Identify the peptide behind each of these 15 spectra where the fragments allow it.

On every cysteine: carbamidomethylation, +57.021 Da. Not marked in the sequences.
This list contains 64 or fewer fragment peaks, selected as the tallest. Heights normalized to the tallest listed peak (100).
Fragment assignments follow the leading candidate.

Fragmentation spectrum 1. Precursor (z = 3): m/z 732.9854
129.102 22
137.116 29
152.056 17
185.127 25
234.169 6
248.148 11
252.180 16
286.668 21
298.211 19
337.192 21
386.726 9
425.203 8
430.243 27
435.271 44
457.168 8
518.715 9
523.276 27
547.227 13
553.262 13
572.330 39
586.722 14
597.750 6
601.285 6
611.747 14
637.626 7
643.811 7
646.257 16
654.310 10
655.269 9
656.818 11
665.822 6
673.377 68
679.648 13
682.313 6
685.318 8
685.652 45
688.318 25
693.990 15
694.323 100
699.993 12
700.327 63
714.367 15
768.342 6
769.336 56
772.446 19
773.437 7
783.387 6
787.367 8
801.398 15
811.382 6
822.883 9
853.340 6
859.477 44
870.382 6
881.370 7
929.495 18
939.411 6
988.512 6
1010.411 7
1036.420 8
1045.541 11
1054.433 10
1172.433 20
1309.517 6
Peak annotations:
y1: 185.127
y2: 298.211
y3: 435.271
y4: 572.330
y4^2: 286.668
y5: 673.377
y5^2: 337.192
y6: 772.446
y6^2: 386.726
y7: 859.477
y7^2: 430.243
y8: 988.512
y9: 1045.541
y9^2: 523.276
b3: 425.203
b4: 553.262
b5: 654.310
b6: 769.336
b7: 870.382
y12-98^2: 665.822
b8-98: 939.411
b9-98: 1054.433
precursor-98^3: 700.327
y6 13C: 773.437
Possible peptides:
1) R(+10.01)EEQTDTS(+79.97)DGESVTHHIR(+10.01) (confidence 0.95)
Bonds covered: 14 of 17

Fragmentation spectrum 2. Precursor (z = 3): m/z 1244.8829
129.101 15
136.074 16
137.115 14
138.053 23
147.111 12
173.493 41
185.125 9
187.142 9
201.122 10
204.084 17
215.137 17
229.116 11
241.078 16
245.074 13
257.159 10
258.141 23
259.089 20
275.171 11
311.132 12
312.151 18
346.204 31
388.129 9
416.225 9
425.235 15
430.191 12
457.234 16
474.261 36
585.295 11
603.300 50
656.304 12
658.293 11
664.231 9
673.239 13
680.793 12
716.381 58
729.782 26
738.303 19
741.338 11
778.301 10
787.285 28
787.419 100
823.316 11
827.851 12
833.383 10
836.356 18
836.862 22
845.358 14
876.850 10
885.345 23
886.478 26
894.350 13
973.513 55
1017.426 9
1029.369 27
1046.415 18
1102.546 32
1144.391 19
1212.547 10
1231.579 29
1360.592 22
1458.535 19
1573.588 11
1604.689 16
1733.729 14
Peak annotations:
y1: 147.111
y2: 275.171
y3: 346.204
y4: 474.261
y5: 603.300
y6: 716.381
y7: 787.419
y8: 886.478
y9: 973.513
y10: 1102.546
y11: 1231.579
y14: 1604.689
y15: 1733.729
b4: 416.225
b10: 1029.369
b11: 1144.391
b13^2: 673.239
b14: 1458.535
b14^2: 729.782
b15: 1573.588
b15^2: 787.285
b17^2: 894.350
y1-18: 129.101
y2-18: 257.159
y2-17: 258.141
y4-17: 457.234
y4-17^2: 229.116
y5-18: 585.295
b7-98: 656.304
b8-18: 823.316
b11-98: 1046.415
b13-18^2: 664.231
b14-98: 1360.592
b14-98^2: 680.793
b15-98^2: 738.303
b15-18^2: 778.301
b17-98^2: 845.358
b17-18^2: 885.345
int(AL): 185.125
int(LT-28): 187.142
int(LT): 215.137
int(EE-18): 241.078
int(ED): 245.074
int(EE): 259.089
int(EEE): 388.129
int(DSNI): 430.191
Possible peptides:
1) ATSRGS(+79.97)NSGMDSNIDLTIVEDEEEESVALEQAQK (confidence 0.65)
2) ATS(+79.97)RGSNSGMDSNIDLTIVEDEEEESVALEQAQK (confidence 0.20)
3) ATSRGSNS(+79.97)GMDSNIDLTIVEDEEEESVALEQAQK (confidence 0.10)
4) AT(+79.97)SRGSNSGMDSNIDLTIVEDEEEESVALEQAQK (confidence 0.05)
The peaks do not settle the modification site.

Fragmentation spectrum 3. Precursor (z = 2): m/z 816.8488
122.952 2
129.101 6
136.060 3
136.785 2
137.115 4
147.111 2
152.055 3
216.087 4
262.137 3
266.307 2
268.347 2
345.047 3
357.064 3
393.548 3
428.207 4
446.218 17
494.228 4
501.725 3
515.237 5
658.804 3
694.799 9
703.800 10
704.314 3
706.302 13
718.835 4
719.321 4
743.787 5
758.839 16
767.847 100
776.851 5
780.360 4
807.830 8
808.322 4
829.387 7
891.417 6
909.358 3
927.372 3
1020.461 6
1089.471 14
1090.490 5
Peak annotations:
y1: 147.111
y2: 262.137
y4: 446.218
y8: 927.372
b4: 494.228
b6: 706.302
b8: 891.417
b9: 1020.461
b13^2: 743.787
y1-18: 129.101
y4-18: 428.207
y5-98: 515.237
y8-98: 829.387
y8-18: 909.358
b9-18^2: 501.725
b10-98: 1089.471
b13-98^2: 694.799
precursor-98^2: 767.847
precursor-18^2: 807.830
precursor-17^2: 808.322
b10-98 13C: 1090.490
Possible peptides:
1) RSYSPDGKES(+79.97)PSDK (confidence 0.98)
Bonds covered: 7 of 13

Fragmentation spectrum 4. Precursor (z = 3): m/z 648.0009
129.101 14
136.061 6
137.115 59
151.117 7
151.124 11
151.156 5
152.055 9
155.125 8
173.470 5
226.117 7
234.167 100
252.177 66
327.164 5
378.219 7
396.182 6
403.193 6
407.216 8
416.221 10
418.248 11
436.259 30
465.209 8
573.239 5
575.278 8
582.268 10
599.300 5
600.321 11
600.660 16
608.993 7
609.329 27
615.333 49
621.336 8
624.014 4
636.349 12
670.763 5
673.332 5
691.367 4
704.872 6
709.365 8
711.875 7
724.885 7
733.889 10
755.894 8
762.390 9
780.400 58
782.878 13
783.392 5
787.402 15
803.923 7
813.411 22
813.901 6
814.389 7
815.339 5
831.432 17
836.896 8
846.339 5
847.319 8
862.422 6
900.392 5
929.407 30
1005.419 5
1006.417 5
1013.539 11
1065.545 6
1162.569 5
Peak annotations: no ion series assigned
Possible peptides: no confident match

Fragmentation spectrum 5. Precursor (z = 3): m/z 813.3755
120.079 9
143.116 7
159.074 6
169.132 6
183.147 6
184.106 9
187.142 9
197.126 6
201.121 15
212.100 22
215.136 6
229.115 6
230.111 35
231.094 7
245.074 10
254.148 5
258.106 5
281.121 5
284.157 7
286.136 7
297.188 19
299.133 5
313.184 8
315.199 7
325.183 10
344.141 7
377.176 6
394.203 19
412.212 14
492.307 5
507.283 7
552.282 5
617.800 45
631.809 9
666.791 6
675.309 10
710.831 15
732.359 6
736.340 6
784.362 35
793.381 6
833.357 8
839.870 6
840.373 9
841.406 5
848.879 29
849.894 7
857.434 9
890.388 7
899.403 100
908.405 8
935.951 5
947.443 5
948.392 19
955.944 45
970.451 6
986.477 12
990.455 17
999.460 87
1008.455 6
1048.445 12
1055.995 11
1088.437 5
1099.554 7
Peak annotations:
y10: 1088.437
y12^2: 666.791
y15^2: 833.357
y17^2: 948.392
y19^2: 1048.445
b3: 230.111
y7-98: 732.359
y10-98: 990.455
y11-98^2: 552.282
y12-98^2: 617.800
y13-98^2: 675.309
y14-98^2: 710.831
y15-98^2: 784.362
y16-98^2: 848.879
y17-98^2: 899.403
y18-98^2: 955.944
y19-98^2: 999.460
y20-98^2: 1055.995
b3-18: 212.100
b4-18: 325.183
b5-18: 412.212
int(GT): 159.074
int(TL-28): 187.142
int(TL-18): 197.126
int(LS): 201.121
int(TL): 215.136
int(TE): 231.094
Imm-F: 120.079
Possible peptides:
1) AGTLSITEFADMLSGNAGGFRS(+79.97)R (confidence 0.70)
2) AGTLSITEFADMLS(+79.97)GNAGGFRSR (confidence 0.30)
The peaks do not settle the modification site.

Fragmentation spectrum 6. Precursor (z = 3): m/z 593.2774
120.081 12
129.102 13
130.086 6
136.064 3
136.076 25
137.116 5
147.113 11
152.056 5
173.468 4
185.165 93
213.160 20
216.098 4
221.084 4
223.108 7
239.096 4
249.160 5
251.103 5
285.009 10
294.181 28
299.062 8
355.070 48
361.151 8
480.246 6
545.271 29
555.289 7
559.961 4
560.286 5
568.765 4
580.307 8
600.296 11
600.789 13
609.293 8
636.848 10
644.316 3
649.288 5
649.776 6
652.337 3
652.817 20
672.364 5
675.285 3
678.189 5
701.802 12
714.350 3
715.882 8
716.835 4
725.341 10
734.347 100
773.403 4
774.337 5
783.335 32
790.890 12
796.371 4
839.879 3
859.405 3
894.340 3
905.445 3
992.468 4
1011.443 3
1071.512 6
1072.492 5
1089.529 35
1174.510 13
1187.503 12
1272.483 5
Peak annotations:
y1: 147.113
y2: 294.181
y4: 480.246
y5: 609.293
y10: 1187.503
y12^2: 701.802
y13^2: 783.335
y14^2: 839.879
b2: 213.160
y1-18: 129.102
y1-17: 130.086
y8-98: 905.445
y10-98: 1089.529
y10-98^2: 545.271
y11-18^2: 649.288
y12-98^2: 652.817
y13-98^2: 734.347
y13-18^2: 774.337
y14-98^2: 790.890
a2: 185.165
int(SQ): 216.098
int(YS-28): 223.108
int(YS): 251.103
Imm-F: 120.081
Imm-Y: 136.076
Possible peptides:
1) VIYSQPSARS(+79.97)EGEFK (confidence 0.80)
2) VIYSQPS(+79.97)ARSEGEFK (confidence 0.20)
The peaks do not settle the modification site.

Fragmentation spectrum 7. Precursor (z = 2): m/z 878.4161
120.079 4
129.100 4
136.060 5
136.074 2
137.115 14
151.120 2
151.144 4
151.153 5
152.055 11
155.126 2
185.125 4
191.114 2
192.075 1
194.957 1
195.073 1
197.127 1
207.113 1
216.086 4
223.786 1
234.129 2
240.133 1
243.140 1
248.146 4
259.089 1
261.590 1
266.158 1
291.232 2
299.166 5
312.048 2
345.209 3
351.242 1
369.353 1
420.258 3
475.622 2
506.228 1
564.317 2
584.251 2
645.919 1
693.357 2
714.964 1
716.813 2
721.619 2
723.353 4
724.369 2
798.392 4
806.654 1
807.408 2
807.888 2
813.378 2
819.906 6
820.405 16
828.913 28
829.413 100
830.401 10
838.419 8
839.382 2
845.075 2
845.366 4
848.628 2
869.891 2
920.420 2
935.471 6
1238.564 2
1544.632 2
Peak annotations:
y1: 185.125
y2: 299.166
y4: 564.317
y5: 693.357
y7: 935.471
b4-98: 420.258
b7-98: 723.353
precursor-98^2: 829.413
precursor-17^2: 869.891
int(EK(+8.01)-18): 248.146
int(EE): 259.089
int(EK(+8.01)): 266.158
b7-98 13C: 724.369
Possible peptides:
1) R(+10.01)LAS(+79.97)TSDIEEK(+8.01)ENR(+10.01) (confidence 0.90)
2) R(+10.01)LASTS(+79.97)DIEEK(+8.01)ENR(+10.01) (confidence 0.10)
The peaks do not settle the modification site.
Bonds covered: 5 of 13

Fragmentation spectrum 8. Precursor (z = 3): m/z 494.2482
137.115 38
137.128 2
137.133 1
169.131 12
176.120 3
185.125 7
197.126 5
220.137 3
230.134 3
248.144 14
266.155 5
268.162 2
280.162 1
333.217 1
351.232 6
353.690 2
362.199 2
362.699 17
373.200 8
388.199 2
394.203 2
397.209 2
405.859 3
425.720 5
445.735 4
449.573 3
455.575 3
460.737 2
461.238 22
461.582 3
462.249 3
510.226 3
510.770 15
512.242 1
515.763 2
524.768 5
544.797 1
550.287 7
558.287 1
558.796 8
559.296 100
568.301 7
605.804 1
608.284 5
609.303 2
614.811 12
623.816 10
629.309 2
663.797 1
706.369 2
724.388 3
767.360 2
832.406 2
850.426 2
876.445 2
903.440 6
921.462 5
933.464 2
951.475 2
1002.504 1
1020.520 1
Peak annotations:
y1: 185.125
y2: 351.232
y2^2: 176.120
y5: 724.388
y5^2: 362.699
y8^2: 510.226
y10^2: 608.284
y10^3: 405.859
b2: 266.155
y2-18: 333.217
y5-18^2: 353.690
y6-98^2: 397.209
y7-98: 850.426
y7-98^2: 425.720
y8-98: 921.462
y8-98^2: 461.238
y9-98^2: 510.770
y10-98^2: 559.296
y11-98^2: 623.816
y11-18^2: 663.797
b2-18: 248.144
precursor-98^3: 461.582
int(PV-28): 169.131
int(PV): 197.126
int(PVA): 268.162
Possible peptides:
1) K(+8.01)EPVAGS(+79.97)PFER(+10.01)R(+10.01) (confidence 0.99)
Bonds covered: 5 of 11

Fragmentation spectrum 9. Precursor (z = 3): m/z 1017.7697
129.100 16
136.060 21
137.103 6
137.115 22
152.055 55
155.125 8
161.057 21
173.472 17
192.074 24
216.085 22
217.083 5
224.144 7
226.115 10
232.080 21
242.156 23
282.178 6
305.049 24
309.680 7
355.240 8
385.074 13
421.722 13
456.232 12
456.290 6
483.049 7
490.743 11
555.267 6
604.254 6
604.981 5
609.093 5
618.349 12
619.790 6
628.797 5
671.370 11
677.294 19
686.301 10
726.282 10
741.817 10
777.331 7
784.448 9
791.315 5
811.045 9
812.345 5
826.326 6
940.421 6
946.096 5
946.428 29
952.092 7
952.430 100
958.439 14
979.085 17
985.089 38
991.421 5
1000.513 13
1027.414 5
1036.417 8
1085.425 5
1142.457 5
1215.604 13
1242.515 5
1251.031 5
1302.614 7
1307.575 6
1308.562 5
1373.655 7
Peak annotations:
y1: 155.125
y2: 242.156
y3: 355.240
y4: 456.290
y6: 671.370
y7: 784.448
y9: 1000.513
y11: 1215.604
y12: 1302.614
y13: 1373.655
b2: 224.144
b5: 618.349
b5^2: 309.680
b7^2: 421.722
y1-18: 137.115
b8-18: 991.421
b8-98^2: 456.232
b10-98^2: 604.254
b12-98^2: 726.282
b14-98^2: 826.326
b19-98^2: 1085.425
precursor-98^3: 985.089
Possible peptides:
1) R(+10.01)GLR(+10.01)DSHS(+79.97)S(+79.97)EEDEASSQTDLSQTISK(+8.01) (confidence 0.70)
2) R(+10.01)GLR(+10.01)DS(+79.97)HSS(+79.97)EEDEASSQTDLSQTISK(+8.01) (confidence 0.15)
3) R(+10.01)GLR(+10.01)DS(+79.97)HS(+79.97)SEEDEASSQTDLSQTISK(+8.01) (confidence 0.05)
The peaks do not settle the modification site.

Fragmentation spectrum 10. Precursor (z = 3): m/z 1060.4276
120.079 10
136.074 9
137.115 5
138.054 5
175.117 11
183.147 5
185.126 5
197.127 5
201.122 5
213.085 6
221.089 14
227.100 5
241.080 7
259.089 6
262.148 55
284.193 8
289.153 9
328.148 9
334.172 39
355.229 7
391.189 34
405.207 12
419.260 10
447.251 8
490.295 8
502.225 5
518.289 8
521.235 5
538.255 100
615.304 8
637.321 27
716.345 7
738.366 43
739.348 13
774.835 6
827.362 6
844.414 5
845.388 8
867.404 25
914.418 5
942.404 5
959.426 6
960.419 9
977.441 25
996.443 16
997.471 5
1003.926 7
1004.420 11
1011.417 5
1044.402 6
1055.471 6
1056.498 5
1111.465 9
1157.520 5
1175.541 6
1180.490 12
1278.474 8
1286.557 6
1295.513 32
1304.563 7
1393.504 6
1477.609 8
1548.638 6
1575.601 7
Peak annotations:
y1: 175.117
y2: 262.148
y3: 391.189
y4: 538.255
y5: 637.321
y6: 738.366
y7: 867.404
y8: 996.443
y9: 1111.465
y10: 1278.474
y11: 1393.504
b2: 221.089
b3: 334.172
b4: 447.251
b5: 518.289
b9: 977.441
b11: 1175.541
b12: 1304.563
y4-17: 521.235
y10-98: 1180.490
y11-98: 1295.513
y13-98: 1575.601
b6-17: 615.304
b7-17: 716.345
b8-18: 844.414
b8-17: 845.388
b9-18: 959.426
b9-17: 960.419
b10-18: 1056.498
b11-18: 1157.520
b12-18: 1286.557
a4: 419.260
a5: 490.295
int(LA): 185.126
int(TV): 201.122
int(DP): 213.085
int(EE-18): 241.080
int(EE): 259.089
int(GLL): 284.193
int(PTE): 328.148
int(GLLA): 355.229
Imm-F: 120.079
Imm-Y: 136.074
Possible peptides:
1) YGLLANTEDPTEMAS(+79.97)LDS(+79.97)DEETVFESR (confidence 0.98)
Bonds covered: 18 of 26

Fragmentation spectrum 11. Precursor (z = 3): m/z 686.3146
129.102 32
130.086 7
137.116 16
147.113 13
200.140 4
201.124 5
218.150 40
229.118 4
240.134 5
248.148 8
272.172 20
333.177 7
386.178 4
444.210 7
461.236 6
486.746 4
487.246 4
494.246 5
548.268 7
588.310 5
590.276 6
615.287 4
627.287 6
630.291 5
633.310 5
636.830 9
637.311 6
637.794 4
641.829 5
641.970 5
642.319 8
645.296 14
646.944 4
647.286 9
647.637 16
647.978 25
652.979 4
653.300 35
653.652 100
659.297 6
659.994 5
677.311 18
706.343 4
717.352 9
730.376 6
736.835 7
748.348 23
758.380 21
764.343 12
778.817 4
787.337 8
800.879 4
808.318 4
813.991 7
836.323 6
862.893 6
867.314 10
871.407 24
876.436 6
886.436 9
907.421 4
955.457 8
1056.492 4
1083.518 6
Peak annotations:
y1: 147.113
y2: 218.150
y3: 333.177
y6: 548.268
y7: 677.311
y8: 748.348
y9: 876.436
b3: 386.178
b6: 645.296
b7: 758.380
b8: 886.436
b16^2: 862.893
y1-18: 129.102
y1-17: 130.086
y2-18: 200.140
y2-17: 201.124
y7-18: 659.297
y10-17^2: 494.246
b6-18: 627.287
b9-98: 955.457
b10-98: 1083.518
b12-98^2: 641.829
b13-98^2: 706.343
b17-98^2: 871.407
a7: 730.376
precursor-98^3: 653.652
Possible peptides:
1) NRDASTLQS(+79.97)QKAEGTGDAK (confidence 0.99)
Bonds covered: 11 of 18

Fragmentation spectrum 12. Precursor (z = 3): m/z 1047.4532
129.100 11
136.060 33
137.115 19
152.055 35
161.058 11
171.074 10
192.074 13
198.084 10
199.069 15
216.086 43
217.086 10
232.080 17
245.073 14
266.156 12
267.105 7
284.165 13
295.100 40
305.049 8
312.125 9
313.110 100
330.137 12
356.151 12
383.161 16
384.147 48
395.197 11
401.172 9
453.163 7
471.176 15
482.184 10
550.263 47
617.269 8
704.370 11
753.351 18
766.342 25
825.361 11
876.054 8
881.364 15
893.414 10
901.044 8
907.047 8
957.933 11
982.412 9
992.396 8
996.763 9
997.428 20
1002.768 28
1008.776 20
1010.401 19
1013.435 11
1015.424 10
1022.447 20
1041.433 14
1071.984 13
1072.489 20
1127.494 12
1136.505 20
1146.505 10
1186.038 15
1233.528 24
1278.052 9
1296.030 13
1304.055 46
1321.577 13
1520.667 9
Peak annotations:
y2: 284.165
y4: 550.263
y6: 766.342
y7: 881.364
y8: 1010.401
y9: 1146.505
y10: 1233.528
y10^2: 617.269
y13: 1520.667
y14^2: 825.361
y15^2: 893.414
y16^2: 957.933
y17^2: 1022.447
y18^2: 1071.984
y19^2: 1136.505
y20^2: 1186.038
b2: 216.086
b3: 330.137
b4: 401.172
b23^2: 1296.030
y1-18: 137.115
y2-18: 266.156
y3-18: 395.197
y8-18: 992.396
y17-18^2: 1013.435
y19-18^2: 1127.494
y22-98^2: 1278.052
y23-98^2: 1321.577
b2-18: 198.084
b2-17: 199.069
b3-18: 312.125
b3-17: 313.110
b4-18: 383.161
b4-17: 384.147
b5-17: 471.176
precursor-18^3: 1041.433
int(ED): 245.073
int(HE): 267.105
b2 13C: 217.086
y18^2 13C: 1072.489
Possible peptides:
1) QSNASS(+79.97)DVEVEEK(+8.01)ETSVSK(+8.01)EDTDHEEK(+8.01) (confidence 0.95)
Bonds covered: 18 of 26

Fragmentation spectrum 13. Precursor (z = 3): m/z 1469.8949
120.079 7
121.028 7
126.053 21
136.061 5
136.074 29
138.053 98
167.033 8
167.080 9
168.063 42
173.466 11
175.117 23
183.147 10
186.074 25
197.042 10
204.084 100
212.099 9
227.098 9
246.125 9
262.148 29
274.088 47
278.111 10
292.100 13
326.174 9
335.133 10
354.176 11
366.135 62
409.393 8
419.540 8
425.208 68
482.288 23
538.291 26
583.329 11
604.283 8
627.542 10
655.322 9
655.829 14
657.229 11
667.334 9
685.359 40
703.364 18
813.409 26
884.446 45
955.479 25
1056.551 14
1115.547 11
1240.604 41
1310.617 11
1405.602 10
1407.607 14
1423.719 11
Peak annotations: no ion series assigned
Possible peptides: no peptide assigned

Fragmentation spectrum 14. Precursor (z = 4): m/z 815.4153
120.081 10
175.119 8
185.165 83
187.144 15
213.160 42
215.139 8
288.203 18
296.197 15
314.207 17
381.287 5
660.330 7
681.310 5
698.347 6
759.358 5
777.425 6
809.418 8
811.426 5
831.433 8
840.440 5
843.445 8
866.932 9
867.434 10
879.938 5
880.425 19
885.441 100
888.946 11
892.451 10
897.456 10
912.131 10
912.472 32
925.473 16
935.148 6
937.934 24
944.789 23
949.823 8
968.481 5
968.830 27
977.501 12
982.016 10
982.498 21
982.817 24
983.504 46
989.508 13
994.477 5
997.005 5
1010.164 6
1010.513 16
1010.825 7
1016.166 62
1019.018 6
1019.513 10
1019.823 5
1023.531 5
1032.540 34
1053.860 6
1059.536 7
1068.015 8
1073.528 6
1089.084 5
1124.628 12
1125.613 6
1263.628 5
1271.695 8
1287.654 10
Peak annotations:
y1: 175.119
y2: 288.203
y5: 660.330
y7: 885.441
y11^2: 681.310
y12^2: 759.358
y14^2: 880.425
y15^2: 937.934
y16^2: 994.477
y17^2: 1068.015
y23^3: 944.789
y25^3: 1016.166
y26^3: 1053.860
b2: 213.160
b3: 314.207
b10: 1124.628
b11: 1271.695
y7-18: 867.434
y8-98: 968.481
y11-98: 1263.628
y14-98^2: 831.433
y15-98^2: 888.946
y17-98^2: 1019.018
b3-18: 296.197
a2: 185.165
int(LT-28): 187.144
int(LT): 215.139
Imm-F: 120.081
y17-98^2 13C: 1019.513
b10 13C: 1125.613
Possible peptides:
1) VLTLSERPLDFLDLERPPTT(+79.97)PQNEEIR (confidence 0.95)
Bonds covered: 14 of 26

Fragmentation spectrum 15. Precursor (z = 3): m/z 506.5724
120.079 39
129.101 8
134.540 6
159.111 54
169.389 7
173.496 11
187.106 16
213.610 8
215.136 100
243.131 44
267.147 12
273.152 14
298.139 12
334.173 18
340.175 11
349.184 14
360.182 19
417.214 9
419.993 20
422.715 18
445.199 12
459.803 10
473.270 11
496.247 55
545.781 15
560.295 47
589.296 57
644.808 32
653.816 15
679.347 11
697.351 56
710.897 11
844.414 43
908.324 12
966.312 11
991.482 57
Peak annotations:
b2: 243.131
y1-18: 129.101
y3-98: 273.152
y4-98: 360.182
y5-98: 473.270
y6-98: 560.295
y7-98: 697.351
y7-98^2: 349.184
y8-98: 844.414
y8-98^2: 422.715
y9-98: 991.482
y9-98^2: 496.247
y10-98^2: 545.781
y11-98^2: 589.296
y12-98^2: 653.816
a2: 215.136
int(SV-28): 159.111
int(SV): 187.106
int(SVF): 334.173
Imm-F: 120.079
Possible peptides:
1) LESVFFHSLSGS(+79.97)K (confidence 0.85)
2) LESVFFHSLS(+79.97)GSK (confidence 0.15)
The peaks do not settle the modification site.
Bonds covered: 1 of 12

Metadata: The sample derives from Homo sapiens. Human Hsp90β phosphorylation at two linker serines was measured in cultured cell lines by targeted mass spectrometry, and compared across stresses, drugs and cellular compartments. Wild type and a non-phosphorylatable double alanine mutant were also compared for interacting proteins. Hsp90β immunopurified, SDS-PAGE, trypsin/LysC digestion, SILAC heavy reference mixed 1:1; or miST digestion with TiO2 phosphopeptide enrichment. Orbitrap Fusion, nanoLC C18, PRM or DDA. Mass spectrometer used: Orbitrap Fusion.